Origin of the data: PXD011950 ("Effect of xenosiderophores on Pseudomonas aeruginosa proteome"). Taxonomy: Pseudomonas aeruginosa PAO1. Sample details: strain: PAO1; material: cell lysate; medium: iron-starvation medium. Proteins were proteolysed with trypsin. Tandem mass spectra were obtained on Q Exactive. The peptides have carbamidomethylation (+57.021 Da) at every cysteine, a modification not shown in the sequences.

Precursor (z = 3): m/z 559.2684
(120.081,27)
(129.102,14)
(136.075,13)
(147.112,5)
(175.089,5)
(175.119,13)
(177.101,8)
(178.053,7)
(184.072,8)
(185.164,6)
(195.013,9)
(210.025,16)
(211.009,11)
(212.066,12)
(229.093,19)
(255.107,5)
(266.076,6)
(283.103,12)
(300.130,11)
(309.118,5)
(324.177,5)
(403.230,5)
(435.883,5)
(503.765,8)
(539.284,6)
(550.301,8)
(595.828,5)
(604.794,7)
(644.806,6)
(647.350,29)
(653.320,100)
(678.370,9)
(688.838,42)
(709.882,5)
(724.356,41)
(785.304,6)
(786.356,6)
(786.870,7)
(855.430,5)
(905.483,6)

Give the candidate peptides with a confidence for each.
1) NNAAPSDRGDWIGFR 99%

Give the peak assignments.
653.320  y11++
688.838  y12++
724.356  y13++
120.081  immonium F
229.093  b2+
175.119  y1+
283.103  b3-NH3+
212.066  b2-NH3+
300.130  b3+
678.370  y5+
503.765  y8++
604.794  y10++
644.806  y11-NH3++

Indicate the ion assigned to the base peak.
The annotation at m/z 653.320 is y11++, which stands for the last 11 residues (PSDRGDWIGFR), charge 2+.

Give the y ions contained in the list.
y1, y5, y8, y10, y11, y12 and y13.